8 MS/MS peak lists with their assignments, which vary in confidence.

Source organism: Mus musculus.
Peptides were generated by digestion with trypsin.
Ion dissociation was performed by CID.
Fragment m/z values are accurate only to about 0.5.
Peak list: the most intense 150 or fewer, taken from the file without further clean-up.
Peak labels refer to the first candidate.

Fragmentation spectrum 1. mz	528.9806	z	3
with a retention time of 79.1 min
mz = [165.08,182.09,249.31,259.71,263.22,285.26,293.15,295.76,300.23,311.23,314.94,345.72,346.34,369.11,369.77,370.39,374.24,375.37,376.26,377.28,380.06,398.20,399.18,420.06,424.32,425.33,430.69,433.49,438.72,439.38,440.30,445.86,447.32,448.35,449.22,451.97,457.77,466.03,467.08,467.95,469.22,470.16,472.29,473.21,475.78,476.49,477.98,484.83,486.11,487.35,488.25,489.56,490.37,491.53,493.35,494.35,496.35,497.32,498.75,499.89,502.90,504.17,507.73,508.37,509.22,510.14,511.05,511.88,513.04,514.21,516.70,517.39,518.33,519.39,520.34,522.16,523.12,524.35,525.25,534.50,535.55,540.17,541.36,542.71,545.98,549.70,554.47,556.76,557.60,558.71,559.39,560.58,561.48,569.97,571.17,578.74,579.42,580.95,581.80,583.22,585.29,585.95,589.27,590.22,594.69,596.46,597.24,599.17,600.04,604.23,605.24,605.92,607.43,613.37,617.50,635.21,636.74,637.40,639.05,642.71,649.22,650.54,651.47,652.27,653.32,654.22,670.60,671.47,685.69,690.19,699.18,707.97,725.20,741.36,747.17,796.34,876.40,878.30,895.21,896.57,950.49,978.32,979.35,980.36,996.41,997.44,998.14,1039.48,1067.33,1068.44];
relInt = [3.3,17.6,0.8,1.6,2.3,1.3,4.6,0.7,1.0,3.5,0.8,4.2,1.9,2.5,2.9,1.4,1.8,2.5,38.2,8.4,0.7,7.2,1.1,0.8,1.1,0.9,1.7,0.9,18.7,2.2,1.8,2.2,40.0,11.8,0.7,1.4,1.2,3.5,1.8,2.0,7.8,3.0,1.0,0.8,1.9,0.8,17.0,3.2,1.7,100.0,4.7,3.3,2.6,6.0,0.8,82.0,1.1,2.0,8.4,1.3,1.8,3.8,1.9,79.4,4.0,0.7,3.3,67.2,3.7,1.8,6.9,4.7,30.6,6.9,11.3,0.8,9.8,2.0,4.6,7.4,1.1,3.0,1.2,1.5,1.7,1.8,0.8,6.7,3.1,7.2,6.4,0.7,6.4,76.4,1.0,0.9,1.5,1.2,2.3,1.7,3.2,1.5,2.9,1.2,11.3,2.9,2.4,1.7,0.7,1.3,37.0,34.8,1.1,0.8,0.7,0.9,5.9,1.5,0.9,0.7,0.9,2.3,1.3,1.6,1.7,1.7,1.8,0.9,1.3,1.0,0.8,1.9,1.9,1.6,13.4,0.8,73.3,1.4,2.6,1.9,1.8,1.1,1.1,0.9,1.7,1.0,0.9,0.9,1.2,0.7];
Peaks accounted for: 376.26 is y1, 447.32 is y2, 518.33 is y3, 345.72 is y5^2+, 594.69 is y11^2+, 398.20 is b4, 469.22 is b5, 498.75 is b11^2+, 569.97 is b13^2+, 605.24 is b14^2+, 377.28 is y1 13C, 399.18 is b4 13C, 470.16 is b5 13C, 519.39 is y3 13C
Peptide call: GLNLAANAAVTAAAK[+229.1629], probability 90%
Precursor error: +0.1 ppm | Intensity explained: 26% | Protein match: Receptor expression-enhancing protein 2 (Reep2, Q8VCD6) | Order not shown by the fragments: G1-L4, A6-V10

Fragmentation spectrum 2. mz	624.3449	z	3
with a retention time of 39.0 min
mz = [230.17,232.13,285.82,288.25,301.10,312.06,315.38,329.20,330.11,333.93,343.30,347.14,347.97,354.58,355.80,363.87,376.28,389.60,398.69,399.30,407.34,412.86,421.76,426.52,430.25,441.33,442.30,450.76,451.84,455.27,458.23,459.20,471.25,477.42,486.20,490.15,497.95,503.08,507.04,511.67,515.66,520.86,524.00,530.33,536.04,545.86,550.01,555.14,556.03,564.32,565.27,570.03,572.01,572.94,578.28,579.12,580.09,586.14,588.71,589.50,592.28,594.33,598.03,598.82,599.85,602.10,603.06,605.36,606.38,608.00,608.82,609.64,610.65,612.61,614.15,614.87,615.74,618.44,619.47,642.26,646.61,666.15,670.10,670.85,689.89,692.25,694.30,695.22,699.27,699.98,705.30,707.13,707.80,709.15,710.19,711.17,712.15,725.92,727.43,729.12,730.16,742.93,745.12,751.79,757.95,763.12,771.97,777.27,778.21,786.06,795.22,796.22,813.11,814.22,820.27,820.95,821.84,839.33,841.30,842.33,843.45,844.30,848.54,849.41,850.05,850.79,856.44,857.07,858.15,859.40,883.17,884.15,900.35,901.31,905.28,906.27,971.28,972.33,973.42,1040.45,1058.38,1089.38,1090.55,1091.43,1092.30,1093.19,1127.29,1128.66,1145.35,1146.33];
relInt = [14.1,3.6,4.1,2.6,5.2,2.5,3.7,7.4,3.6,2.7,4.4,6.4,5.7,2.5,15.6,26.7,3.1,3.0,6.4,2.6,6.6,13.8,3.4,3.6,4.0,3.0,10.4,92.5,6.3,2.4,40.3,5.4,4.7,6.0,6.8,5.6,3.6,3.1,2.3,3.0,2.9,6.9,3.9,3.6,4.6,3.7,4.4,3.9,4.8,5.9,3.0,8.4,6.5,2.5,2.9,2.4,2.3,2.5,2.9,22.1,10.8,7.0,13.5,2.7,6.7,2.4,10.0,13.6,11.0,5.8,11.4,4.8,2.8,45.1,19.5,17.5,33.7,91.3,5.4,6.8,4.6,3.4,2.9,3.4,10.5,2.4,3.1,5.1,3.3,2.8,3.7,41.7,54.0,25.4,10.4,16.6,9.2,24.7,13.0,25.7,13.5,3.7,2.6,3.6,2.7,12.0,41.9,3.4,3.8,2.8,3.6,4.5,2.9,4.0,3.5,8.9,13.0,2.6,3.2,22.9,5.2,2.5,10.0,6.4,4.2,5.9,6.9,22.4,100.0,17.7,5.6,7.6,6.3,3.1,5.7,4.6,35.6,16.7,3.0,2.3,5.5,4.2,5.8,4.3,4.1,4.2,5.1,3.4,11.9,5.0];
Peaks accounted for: 230.17 is y4^2+, 363.87 is y7^2+, 900.35 is y9, 450.76 is y9^2+, 615.74 is y12^2+, 707.80 is y14^2+, 771.97 is y15^2+, 458.23 is b2, 642.26 is b4, 729.12 is b5, 842.33 is b6, 971.28 is b7, 1058.38 is b8, 1145.35 is b9, 711.17 is b5-18, 612.61 is b10-18^2+, 614.15 is a4, 618.44 is precursor-18^3+, 712.15 is b5-18 13C, 730.16 is b5 13C, 843.45 is b6 13C, 901.31 is y9 13C, 972.33 is b7 13C, 1146.33 is b9 13C
Peptide call: [+229.1629]-VEPSSLESSPGLGR[+14.0157]GR, probability 80% or [+229.1629]-VEPSSLESSPGLGRGR[+14.0157], probability 5%
Protein match: La-related protein 4B (Larp4b, Q6A0A2)

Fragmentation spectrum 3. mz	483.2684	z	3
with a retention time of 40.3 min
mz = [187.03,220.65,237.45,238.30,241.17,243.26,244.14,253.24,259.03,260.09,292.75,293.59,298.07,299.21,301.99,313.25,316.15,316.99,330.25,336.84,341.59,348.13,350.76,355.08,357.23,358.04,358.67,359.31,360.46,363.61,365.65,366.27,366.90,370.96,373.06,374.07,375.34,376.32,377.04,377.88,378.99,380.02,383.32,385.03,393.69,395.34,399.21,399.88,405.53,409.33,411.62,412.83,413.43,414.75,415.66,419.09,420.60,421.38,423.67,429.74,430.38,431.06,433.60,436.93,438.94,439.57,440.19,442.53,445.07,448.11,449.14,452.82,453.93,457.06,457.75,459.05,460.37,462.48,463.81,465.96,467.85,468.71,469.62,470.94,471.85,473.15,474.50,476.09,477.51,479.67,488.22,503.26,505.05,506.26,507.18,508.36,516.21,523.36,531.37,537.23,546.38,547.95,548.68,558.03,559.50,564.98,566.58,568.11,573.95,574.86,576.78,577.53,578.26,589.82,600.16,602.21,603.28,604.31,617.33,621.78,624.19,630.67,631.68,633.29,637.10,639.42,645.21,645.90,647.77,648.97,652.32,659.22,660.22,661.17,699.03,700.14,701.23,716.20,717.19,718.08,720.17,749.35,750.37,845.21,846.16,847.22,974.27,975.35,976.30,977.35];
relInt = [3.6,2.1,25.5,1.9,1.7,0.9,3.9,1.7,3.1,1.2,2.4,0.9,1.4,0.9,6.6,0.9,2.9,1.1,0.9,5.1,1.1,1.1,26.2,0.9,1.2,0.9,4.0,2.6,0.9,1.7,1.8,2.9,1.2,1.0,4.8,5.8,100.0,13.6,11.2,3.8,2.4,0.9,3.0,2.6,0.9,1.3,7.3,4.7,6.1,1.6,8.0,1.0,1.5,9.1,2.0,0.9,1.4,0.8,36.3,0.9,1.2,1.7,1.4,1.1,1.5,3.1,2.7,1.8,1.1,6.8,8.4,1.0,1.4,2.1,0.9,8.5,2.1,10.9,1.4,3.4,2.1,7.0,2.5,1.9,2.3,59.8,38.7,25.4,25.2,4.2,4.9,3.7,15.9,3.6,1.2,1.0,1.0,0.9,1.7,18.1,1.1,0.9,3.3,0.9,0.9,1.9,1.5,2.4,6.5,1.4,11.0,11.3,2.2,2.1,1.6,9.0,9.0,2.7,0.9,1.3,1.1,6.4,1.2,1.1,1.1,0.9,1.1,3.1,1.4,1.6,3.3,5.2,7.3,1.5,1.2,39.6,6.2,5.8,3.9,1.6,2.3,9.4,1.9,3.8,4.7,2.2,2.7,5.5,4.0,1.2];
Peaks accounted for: 473.15 is y2, 237.45 is y2^2+, 503.26 is b3, 659.22 is b5, 716.20 is b6, 974.27 is b8, 423.67 is y6^2+ or b7^2+, 602.21 is y3 or b4
Peptide call: [+229.1629]-SADVGGEEPK[+229.1629] isolated at M+1, probability 95%
Intensity explained: 18% | Protein match: Nuclear autoantigenic sperm protein (Nasp, Q99MD9) | Order not shown by the fragments: S1-D3, V4-G5, P9-K10

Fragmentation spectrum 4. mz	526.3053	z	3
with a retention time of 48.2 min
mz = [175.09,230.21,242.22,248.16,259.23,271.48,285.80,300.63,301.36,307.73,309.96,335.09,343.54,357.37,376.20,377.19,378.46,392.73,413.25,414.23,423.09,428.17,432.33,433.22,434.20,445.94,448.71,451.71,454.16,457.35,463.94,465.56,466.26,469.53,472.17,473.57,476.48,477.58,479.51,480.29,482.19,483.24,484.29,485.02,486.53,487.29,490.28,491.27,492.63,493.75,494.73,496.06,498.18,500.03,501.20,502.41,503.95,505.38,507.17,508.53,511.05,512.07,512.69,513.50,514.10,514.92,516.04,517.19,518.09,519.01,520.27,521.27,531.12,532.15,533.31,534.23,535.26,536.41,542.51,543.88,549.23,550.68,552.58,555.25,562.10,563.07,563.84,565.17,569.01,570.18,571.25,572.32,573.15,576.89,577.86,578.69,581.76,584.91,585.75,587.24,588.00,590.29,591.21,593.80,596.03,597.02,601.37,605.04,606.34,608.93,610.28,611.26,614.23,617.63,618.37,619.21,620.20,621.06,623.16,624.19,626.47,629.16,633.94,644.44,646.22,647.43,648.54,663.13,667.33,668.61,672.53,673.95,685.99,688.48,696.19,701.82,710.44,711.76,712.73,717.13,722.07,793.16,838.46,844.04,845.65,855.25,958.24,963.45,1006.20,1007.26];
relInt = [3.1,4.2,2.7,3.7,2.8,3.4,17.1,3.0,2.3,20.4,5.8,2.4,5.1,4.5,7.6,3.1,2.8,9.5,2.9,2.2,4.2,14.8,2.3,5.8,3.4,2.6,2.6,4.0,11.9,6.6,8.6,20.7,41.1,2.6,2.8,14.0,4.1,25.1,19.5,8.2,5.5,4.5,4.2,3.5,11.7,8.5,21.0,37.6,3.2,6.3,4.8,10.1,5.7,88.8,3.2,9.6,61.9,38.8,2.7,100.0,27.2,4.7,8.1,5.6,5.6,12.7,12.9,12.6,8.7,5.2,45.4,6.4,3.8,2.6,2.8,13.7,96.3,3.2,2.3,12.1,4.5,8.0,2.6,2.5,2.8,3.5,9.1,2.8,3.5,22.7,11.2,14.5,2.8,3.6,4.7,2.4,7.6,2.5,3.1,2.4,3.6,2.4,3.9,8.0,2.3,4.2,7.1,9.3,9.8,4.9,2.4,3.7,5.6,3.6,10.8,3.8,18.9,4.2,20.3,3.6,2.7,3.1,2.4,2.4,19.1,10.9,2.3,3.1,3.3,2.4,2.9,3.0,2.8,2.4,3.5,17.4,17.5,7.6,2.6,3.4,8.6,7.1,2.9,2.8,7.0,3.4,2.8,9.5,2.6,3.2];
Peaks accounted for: 175.09 is y1, 508.53 is y4, 623.16 is y5, 963.45 is y9, 307.73 is b3^2+, 392.73 is b5^2+, 428.17 is b6^2+, 535.26 is b8^2+, 563.84 is b9^2+, 701.82 is b11^2+, 490.28 is y4-18, 491.27 is y4-17, 606.34 is y5-17, 520.27 is precursor-18^3+, 624.19 is y5 13C
Peptide call: [+229.1629]-LRDVAAVN[+0.9840]GLYR, probability 99%
Precursor error: +0.3 ppm | Intensity explained: 29% | Protein match: ER membrane protein complex subunit 10 (Emc10, Q3TAS6) | Order not shown by the fragments: L1-D3, V4-A5, L10-Y11

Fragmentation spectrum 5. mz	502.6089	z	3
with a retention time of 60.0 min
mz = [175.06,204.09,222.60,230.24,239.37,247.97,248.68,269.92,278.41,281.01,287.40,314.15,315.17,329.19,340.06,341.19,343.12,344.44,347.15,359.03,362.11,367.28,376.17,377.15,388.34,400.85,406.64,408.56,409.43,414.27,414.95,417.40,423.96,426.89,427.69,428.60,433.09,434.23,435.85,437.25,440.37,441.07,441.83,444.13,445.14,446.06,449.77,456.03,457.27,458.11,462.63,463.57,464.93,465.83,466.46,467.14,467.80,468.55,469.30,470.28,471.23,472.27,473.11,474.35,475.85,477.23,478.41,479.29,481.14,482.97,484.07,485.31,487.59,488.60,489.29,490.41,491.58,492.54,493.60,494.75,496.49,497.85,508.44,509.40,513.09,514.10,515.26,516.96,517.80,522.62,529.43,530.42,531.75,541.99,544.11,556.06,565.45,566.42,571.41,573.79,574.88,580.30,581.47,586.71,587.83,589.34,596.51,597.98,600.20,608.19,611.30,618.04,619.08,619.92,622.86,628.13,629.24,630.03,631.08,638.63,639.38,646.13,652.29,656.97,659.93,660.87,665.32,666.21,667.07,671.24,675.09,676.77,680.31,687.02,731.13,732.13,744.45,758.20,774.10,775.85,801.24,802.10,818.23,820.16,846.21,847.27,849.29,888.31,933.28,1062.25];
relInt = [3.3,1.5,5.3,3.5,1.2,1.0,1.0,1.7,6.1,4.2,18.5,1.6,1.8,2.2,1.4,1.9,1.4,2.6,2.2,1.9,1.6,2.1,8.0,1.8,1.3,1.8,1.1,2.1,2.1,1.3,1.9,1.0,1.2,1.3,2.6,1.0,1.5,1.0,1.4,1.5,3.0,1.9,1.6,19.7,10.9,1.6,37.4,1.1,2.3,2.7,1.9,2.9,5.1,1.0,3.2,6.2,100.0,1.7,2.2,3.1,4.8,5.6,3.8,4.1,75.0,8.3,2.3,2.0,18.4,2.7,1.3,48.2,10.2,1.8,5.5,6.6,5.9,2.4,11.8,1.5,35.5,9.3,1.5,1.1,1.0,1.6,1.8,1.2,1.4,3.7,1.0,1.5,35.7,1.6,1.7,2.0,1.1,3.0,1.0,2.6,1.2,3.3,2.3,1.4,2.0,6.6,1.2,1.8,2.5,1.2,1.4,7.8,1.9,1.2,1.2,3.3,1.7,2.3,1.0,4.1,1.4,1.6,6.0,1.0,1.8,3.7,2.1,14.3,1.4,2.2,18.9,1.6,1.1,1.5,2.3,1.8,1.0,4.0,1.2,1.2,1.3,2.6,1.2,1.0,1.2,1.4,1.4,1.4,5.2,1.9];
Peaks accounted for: 175.06 is y1, 287.40 is y4^2+, 589.34 is y10^2+, 329.19 is b1, 933.28 is b7, 666.21 is b10^2+, 600.20 is b4-18, 444.13 is y3 or b2, 531.75 is y9^2+ or b8^2+, 496.49 is precursor-18^3+
Peptide call: [+229.1629]-VN[+0.9840]SSLSDELRR, probability 45%

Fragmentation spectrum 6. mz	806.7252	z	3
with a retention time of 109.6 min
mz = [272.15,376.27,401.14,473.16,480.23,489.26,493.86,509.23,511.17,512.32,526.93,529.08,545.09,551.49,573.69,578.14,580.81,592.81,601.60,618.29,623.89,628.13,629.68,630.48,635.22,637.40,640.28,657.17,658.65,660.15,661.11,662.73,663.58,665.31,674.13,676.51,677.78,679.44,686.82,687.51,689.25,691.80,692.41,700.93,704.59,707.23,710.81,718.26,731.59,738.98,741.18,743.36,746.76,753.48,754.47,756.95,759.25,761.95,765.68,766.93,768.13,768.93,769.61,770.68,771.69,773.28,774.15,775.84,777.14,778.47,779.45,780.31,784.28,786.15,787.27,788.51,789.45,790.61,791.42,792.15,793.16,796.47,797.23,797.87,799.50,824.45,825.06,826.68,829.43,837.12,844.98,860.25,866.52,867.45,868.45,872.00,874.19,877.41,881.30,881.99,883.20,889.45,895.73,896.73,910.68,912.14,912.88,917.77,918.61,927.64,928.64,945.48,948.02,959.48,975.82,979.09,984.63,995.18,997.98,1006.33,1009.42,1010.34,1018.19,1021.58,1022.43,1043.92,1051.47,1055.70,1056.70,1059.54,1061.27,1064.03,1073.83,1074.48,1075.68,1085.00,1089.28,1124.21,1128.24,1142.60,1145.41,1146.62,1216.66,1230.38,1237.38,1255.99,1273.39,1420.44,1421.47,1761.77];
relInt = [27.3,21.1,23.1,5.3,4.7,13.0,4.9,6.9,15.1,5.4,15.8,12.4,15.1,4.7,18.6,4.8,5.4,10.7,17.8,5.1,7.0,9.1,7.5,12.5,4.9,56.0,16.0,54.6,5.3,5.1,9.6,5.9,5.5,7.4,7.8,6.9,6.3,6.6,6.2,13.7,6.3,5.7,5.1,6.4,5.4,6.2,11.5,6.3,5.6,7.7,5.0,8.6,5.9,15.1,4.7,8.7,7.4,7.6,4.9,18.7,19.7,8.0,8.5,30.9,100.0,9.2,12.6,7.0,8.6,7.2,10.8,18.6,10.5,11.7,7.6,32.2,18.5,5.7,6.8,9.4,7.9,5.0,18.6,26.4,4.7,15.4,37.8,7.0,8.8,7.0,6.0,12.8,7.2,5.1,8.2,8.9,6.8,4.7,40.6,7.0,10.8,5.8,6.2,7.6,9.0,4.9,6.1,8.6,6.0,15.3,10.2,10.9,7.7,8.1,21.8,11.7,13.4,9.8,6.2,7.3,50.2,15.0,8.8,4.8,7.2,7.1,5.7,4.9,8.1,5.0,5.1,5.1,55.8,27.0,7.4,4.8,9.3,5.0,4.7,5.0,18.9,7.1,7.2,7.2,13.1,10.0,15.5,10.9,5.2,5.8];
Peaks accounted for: 272.15 is y2, 401.14 is y3, 529.08 is y4, 657.17 is y5, 770.68 is y6, 1145.41 is y9, 1216.66 is y10, 665.31 is y11^2+, 660.15 is b4, 788.51 is b6, 1089.28 is b9, 601.60 is b10^2+, 1273.39 is b11, 637.40 is b11^2+, 1420.44 is b12, 710.81 is b12^2+, 825.06 is b14^2+, 1761.77 is b15, 881.30 is b15^2+, 945.48 is b16^2+, 1009.42 is b17^2+, 1073.83 is b18^2+, 511.17 is y4-18, 640.28 is y5-17, 592.81 is b10-18^2+, 512.32 is y4-18 13C, 789.45 is b6 13C, 1421.47 is b12 13C
Peptide call: [+229.1629]-DADEGAN[+0.9840]GELAFDLLQQEPR, probability 70%

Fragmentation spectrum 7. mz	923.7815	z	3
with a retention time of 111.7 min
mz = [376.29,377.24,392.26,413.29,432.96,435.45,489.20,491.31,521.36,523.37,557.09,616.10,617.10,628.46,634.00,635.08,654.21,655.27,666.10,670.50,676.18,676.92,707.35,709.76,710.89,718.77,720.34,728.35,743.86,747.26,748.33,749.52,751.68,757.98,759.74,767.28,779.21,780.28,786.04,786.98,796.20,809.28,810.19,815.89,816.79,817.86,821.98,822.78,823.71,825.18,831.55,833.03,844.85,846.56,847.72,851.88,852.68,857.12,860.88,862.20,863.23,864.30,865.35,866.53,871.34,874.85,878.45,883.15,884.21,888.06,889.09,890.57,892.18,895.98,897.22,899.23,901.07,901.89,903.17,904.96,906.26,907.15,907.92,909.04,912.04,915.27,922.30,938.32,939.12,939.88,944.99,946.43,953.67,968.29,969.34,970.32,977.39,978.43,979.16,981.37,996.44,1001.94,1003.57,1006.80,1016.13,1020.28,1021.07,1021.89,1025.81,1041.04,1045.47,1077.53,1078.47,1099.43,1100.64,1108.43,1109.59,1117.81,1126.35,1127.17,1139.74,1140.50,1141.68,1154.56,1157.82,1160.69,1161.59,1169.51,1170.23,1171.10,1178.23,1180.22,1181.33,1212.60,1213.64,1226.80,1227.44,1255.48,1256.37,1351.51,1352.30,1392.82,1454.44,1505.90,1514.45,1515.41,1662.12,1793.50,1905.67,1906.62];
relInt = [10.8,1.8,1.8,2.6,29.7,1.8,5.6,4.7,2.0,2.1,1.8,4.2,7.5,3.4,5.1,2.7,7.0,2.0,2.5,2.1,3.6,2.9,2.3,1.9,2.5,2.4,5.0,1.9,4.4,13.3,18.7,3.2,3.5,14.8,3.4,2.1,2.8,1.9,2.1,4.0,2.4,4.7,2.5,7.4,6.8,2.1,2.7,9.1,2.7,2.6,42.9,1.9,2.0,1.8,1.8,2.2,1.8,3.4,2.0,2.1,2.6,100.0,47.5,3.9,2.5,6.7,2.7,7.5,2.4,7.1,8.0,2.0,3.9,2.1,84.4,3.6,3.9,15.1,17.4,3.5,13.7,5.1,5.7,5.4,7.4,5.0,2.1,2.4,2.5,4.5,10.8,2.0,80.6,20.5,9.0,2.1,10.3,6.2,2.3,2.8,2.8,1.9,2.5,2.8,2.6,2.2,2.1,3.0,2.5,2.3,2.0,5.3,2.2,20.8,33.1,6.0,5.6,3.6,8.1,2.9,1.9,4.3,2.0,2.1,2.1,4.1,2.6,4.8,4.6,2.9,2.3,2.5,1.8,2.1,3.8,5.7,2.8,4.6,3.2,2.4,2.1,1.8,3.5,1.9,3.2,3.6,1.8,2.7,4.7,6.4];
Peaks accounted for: 376.29 is y1, 654.21 is y3, 767.28 is y4, 864.30 is y5, 432.96 is y5^2+, 977.39 is y6, 1108.43 is y7, 1255.48 is y8, 901.89 is y13^2+, 897.22 is b5, 968.29 is b6, 1351.51 is b10, 676.18 is b10^2+, 1514.45 is b11, 757.98 is b11^2+, 831.55 is b12^2+, 1905.67 is b14, 953.67 is b14^2+, 822.78 is b12-18^2+ or b12-17^2+, 377.24 is y1 13C, 655.27 is y3 13C, 865.35 is y5 13C, 969.34 is b6 13C, 978.43 is y6 13C, 1256.37 is y8 13C, 1515.41 is b11 13C, 1906.62 is b14 13C
Peptide call: [+229.1629]-YQTDC[+57.0215]APNN[+0.9840]GYFMIPLYDK[+229.1629], probability 75% or [+229.1629]-YQTDC[+57.0215]APN[+0.9840]NGYFMIPLYDK[+229.1629], probability 10% or [+229.1629]-YQ[+0.9840]TDC[+57.0215]APNNGYFMIPLYDK[+229.1629], probability 5%
Protein match: BOS complex subunit NOMO1 (Nomo1, Q6GQT9)

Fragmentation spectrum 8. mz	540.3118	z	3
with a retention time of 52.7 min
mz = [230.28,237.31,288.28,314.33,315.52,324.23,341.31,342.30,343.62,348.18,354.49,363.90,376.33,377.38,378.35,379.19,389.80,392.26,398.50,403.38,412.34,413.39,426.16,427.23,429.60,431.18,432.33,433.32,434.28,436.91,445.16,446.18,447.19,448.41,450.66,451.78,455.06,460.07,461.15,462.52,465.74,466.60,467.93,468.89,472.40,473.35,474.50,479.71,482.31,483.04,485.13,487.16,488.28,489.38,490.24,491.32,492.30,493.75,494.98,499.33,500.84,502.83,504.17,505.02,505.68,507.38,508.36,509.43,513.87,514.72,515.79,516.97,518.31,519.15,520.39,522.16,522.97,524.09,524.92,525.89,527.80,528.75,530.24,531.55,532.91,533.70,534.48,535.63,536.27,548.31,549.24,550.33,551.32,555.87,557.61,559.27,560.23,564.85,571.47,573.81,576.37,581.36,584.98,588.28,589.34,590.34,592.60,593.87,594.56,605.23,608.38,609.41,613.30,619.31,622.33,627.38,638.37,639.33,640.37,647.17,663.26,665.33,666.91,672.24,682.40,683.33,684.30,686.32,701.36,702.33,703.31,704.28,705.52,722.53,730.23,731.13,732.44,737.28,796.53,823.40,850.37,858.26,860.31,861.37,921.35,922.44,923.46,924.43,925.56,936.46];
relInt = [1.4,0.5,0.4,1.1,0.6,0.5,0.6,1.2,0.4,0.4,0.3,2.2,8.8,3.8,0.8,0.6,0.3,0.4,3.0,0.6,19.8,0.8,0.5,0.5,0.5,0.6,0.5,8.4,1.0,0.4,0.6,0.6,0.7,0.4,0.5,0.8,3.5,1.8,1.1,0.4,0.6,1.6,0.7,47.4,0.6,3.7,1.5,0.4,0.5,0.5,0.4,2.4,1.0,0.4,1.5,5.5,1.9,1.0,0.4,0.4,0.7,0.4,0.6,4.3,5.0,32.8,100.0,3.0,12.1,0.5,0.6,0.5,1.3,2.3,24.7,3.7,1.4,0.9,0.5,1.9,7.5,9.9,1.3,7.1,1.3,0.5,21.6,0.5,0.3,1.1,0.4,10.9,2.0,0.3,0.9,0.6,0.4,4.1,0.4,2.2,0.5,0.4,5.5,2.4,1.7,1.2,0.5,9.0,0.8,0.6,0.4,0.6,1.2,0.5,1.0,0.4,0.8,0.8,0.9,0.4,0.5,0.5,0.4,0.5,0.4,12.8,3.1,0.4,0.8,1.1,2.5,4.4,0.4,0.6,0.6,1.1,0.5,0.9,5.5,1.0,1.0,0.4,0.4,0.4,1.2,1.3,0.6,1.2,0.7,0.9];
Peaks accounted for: 376.33 is y1, 433.32 is y2, 520.39 is y3, 683.33 is y4, 796.53 is y5, 412.34 is b5^2+, 468.89 is b6^2+, 550.33 is b7^2+, 593.87 is b8^2+, 584.98 is b8-18^2+, 534.48 is precursor-18^3+, 434.28 is y2 13C, 684.30 is y4 13C
Peptide call: [+229.1629]-DDIHLLYSGK[+229.1629], probability 99%
Precursor error: +0.2 ppm | Intensity explained: 37% | Protein match: Probable aminopeptidase NPEPL1 (Npepl1, Q6NSR8) | Order not shown by the fragments: D1-L5